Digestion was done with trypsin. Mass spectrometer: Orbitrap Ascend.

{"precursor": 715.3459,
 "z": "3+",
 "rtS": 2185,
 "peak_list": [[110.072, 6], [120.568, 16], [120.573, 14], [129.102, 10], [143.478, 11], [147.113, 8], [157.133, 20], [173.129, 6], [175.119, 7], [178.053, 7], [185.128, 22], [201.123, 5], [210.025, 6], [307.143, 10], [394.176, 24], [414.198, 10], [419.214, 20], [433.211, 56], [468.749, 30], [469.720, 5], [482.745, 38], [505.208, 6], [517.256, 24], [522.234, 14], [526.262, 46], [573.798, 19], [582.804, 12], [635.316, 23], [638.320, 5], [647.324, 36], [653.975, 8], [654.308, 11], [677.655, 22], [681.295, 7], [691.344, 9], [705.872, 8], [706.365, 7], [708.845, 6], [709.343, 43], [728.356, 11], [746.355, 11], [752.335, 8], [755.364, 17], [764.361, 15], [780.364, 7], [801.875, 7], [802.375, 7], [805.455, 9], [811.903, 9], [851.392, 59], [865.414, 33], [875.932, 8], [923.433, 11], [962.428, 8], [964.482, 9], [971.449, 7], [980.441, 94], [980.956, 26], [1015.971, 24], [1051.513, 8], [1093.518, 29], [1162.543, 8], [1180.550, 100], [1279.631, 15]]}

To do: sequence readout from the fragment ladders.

The precursor has m/z 715.3459 and charge 3+, which gives a neutral mass of 2143.016 Da.

Series: y; read from: C-terminus; start: water plus a proton (19.018):
y1 147.113: +128.095 = K
y2 307.143: +160.030 = C(+57.02)
y3 394.176: +87.033 = S
y4 522.234: +128.058 = Q
y5 635.316: +113.082 = L/I
y6 764.361: +129.045 = E
y7 851.392: +87.031 = S
y8 980.441: +129.049 = E
y9 1093.518: +113.077 = L/I
y10 1180.550: +87.032 = S
Mass difference, last y ion to MH+: 963.47 = an unassigned stretch

The b ladder begins at 1.007 (a proton) and is read from the N-terminus:
b2 185.128: +184.121 = a gap that fits A + L/I (order open)
b4 414.198: +229.070 = a gap that fits D + N (order open)
b 728.356: +314.158 = a gap that fits K + W (order open)
b 865.414: +137.058 = H
b 964.482: +99.068 = V
b 1051.513: +87.031 = S

Partial sequence: <gap 184.121><gap 229.070><gap 314.158>HVSLESELQSC(cam)K. Each L may be isoleucine.

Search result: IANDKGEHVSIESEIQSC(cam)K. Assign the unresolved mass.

184.121 = IA (calculated 184.121)
229.070 = ND (calculated 229.070)
314.158 = KGE (calculated 314.159)
The whole peptide comes to 2143.022 Da, against 2143.016 measured.

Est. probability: 99%
Fragment matches:
147.11 y1
307.14 y2
394.18 y3
522.23 y4
635.32 y5
764.36 y6
851.39 y7
980.44 y8
1093.52 y9
1180.55 y10
708.85 y12^2
801.88 y14^2
923.43 y16^2
653.98 y17^3
1015.97 y18^2
677.66 y18^3
185.13 b2
414.20 b4
728.36 b7
865.41 b8
433.21 b8^2
964.48 b9
482.75 b9^2
1051.51 b10
526.26 b10^2
582.80 b11^2
647.32 b12^2
755.36 b14^2
811.90 b15^2
875.93 b16^2
129.10 y1-H2O
505.21 y4-NH3
746.36 y6-H2O
962.43 y8-H2O
1162.54 y10-H2O
971.45 y17-H2O^2
517.26 b10-H2O^2
573.80 b11-H2O^2
638.32 b12-H2O^2
157.13 a2
709.34 precursor-H2O^3
173.13 int. SI-CO
201.12 int. SI
110.07 Imm-H
654.31 y17^3 13C
802.38 y14^2 13C